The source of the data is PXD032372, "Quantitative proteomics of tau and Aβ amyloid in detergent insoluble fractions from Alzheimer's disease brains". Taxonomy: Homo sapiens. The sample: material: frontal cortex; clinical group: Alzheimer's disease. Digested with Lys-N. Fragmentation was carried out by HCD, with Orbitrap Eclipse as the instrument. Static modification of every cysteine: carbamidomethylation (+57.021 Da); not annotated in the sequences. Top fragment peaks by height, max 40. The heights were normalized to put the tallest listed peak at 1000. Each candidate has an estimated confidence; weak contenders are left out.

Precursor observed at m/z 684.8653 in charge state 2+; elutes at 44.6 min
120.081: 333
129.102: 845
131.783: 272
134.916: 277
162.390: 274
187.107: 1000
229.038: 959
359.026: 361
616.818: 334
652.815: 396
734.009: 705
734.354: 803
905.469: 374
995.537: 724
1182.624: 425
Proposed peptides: {"KIEHLNATFQPA": "uncertain"}
Precursor neutral mass: 1367.716 Da
Assigned peaks: 120.081 = imm F, 187.107 = y2, 1182.624 = b10